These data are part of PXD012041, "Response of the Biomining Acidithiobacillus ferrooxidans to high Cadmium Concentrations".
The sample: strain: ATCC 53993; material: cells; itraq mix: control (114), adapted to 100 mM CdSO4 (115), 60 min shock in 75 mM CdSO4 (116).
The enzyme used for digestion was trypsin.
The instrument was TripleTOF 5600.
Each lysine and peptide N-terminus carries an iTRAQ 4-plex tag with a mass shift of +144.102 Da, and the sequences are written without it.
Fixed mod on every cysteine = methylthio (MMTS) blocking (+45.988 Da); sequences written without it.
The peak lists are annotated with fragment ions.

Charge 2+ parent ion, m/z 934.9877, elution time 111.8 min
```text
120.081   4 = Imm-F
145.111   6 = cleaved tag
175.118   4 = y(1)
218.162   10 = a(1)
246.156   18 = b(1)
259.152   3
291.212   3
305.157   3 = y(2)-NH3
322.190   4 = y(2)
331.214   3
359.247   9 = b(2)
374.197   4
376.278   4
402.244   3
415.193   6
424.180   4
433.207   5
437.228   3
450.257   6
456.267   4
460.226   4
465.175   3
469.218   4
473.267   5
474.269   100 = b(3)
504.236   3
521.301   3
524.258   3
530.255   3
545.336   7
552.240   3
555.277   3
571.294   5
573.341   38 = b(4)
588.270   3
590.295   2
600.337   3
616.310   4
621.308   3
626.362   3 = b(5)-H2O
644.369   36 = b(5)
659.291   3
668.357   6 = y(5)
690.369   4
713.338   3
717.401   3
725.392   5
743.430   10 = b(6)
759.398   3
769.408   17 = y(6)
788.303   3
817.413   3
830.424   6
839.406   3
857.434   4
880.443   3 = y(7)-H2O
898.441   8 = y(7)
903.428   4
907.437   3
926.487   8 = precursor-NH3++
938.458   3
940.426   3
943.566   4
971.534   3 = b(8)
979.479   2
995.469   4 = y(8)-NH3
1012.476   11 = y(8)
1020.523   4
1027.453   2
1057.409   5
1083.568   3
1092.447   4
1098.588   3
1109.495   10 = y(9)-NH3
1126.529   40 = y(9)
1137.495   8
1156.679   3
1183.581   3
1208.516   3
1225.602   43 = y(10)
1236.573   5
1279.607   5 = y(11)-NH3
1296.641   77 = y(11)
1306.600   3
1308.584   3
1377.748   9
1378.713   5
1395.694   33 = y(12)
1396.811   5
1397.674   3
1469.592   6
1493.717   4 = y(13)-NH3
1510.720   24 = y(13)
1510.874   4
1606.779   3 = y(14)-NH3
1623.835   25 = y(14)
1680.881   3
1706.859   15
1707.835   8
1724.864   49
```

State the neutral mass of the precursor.
From (m/z − 1.00728) × 2 we get 1867.961 Da.

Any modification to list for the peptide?
None to report.

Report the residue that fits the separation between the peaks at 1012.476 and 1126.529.
The spacing of 114.053 matches asparagine (N), whose residue mass is 114.043.

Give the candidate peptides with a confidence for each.
- TLDVAVNNETFAQFR | very strong, 99%

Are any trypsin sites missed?
Missed cleavages: none.

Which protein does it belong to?
Geranyl transferase (DN052_15875, A0A2W1K083), residues 2 to 16.

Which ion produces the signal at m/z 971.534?
The signal at m/z 971.534 is annotated b(8): the first 8 residues (TLDVAVNN), charge 1+.